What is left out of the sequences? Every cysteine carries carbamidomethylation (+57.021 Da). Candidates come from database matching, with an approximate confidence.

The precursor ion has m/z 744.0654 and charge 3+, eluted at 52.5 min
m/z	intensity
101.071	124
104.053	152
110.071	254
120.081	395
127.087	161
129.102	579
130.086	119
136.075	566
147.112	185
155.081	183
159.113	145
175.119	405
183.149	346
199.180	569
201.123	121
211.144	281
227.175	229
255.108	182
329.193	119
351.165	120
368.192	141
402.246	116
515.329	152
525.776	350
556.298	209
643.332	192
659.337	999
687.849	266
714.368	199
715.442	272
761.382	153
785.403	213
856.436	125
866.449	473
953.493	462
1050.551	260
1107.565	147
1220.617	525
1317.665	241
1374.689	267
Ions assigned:
- 175.119: y1 +R
- 556.298: y4 +PFH
- 643.332: y5 +S
- 714.368: y6 +A
- 785.403: y7 +A
- 856.436: y8 +A
- 953.493: y9 +P
- 1050.551: y10 +P
- 525.776: y10^2
- 1107.565: y11 +G
- 1220.617: y12 +P(ox)
- 1317.665: y13 +P
- 659.337: y13^2
- 1374.689: y14 +G
- 687.849: y14^2
- 761.382: y15^2 +F
- 866.449: y17^2 +PL
- 227.175: b2 +LL
- 199.180: a2
- 127.087: internal-GP-28
- 155.081: internal-GP
- 183.149: internal-PL-28
- 211.144: internal-PL
- 110.071: Imm-H
- 120.081: Imm-F
Potential peptides:
* LLNGTPLFGPP(ox)GPPAAASPFHR, probability 90%
Modified residues: oxidation on P11
Precursor mass error: +2.2 ppm
Share of listed intensity explained: 72%
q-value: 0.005
From protein: Inter-alpha-trypsin inhibitor heavy chain H4 (ITIH4, Q3T052)
Position in protein: 644-665
Residues the ladder does not order: N3-T5, P6-L7, P19-H21

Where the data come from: The study's record names Homo sapiens and Mycobacterium tuberculosis H37Rv. Recorded for this sample: material: exhaled breath condensate; extract: total protein, trypsin digest. Protease used: trypsin. MS instrument: Q Exactive HF-X.